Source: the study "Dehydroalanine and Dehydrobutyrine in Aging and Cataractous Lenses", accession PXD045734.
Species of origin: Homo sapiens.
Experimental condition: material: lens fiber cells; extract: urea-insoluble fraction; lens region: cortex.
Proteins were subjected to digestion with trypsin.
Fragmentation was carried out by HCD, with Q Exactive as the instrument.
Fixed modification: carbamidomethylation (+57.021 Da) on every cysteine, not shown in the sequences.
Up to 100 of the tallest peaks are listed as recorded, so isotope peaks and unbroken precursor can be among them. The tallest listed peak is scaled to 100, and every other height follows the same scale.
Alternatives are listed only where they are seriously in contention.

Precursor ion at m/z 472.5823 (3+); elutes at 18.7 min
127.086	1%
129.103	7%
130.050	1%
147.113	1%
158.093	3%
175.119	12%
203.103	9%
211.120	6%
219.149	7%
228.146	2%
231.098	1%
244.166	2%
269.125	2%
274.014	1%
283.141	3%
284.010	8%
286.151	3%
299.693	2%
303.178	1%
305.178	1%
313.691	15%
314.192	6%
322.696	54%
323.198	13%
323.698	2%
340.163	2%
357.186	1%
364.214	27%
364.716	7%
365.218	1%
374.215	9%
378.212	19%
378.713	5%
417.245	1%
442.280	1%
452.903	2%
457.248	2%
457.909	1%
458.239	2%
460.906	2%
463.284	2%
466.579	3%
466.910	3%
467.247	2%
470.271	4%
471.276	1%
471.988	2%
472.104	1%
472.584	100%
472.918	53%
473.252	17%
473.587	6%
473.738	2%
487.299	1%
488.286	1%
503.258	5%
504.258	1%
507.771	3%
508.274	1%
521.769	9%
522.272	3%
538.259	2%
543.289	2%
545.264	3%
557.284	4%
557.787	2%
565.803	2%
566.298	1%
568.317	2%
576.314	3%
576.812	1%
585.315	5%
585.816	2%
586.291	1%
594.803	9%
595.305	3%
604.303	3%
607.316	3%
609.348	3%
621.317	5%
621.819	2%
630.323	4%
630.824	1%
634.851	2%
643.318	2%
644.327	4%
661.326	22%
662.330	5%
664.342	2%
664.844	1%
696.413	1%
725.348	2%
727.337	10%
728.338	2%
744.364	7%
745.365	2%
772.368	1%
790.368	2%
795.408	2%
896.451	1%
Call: ARLERQ(+0.98)GTEAQR
Conf.: firm, 99%
Other possibilities: n/a
Formula: C56H98N22O21 | Monoisotopic mass: 1414.7277 Da | Bonds covered: 10 of 11 | Stretches of unproven order: A1-R2
Ion assignments:
y1	175.12
y2	303.18
y3	374.22
y4	503.26
y5	604.30
y6	661.33
y7	790.37
y9++	538.26
y10++	594.80
b2	228.15
b4	470.27
b5++	313.69
b6++	378.21
b8++	457.25
b9++	521.77
b10++	557.28
b11++	621.32
y1-NH3	158.09
y2-NH3	286.15
y3-NH3	357.19
y5-H2O	586.29
y6-H2O	643.32
y11-NH3++	664.34
b2-NH3	211.12
b5-NH3	609.35
b5-NH3++	305.18
b7-NH3	795.41
b8-NH3	896.45
a4	442.28
precursor-H2O+++	466.58
precursor-NH3+++	466.91
precursor+++	472.58
TE-CO internal	203.10
TE internal	231.10
b5++ M+1	314.19
b6++ M+1	378.71
precursor-NH3+++ M+1	467.25
b4 M+1	471.28
precursor+++ M+1	472.92
precursor+++ M+2	473.25
precursor+++ M+3	473.59
y4 M+1	504.26
b9++ M+1	522.27
b10++ M+1	557.79
y10++ M+1	595.31
b11++ M+1	621.82
y6 M+1	662.33
y11-NH3++ M+1	664.84